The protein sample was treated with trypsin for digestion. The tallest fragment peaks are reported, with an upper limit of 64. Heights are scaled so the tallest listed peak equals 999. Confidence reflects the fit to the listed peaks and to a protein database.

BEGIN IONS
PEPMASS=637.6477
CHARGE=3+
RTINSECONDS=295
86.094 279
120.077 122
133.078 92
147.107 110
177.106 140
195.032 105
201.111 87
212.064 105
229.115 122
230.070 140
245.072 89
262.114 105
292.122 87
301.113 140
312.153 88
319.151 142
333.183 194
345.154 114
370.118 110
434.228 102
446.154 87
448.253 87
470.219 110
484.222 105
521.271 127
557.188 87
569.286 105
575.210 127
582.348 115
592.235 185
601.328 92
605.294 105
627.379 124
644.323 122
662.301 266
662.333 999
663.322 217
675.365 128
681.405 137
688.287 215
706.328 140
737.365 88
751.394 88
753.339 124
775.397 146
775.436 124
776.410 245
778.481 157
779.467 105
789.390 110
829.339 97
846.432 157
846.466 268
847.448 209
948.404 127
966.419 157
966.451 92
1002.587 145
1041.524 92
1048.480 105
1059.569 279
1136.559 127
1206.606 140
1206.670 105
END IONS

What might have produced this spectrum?
DNASFGIFGGVAIGGNTWK, probability 0.99

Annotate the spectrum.
86.094: imm. L/I; 120.077: imm. F; 147.107: y1; 212.064: b2-18; 230.070: b2; 262.114: FGG internal; 292.122: SFG internal; 301.113: b3; 333.183: y2; 370.118: b4-18; 434.228: y3; 521.271: y11-18^2; 575.210: b6-17; 592.235: b6; 605.294: y5; 644.323: y6-18; 662.333: y6; 688.287: b7-17; 775.397: y7; 846.432: y8; 948.404: b10-18; 966.419: b10; 1041.524: y11-18; 1048.480: b11-17; 1059.569: y11; 1136.559: b12; 1206.606: y12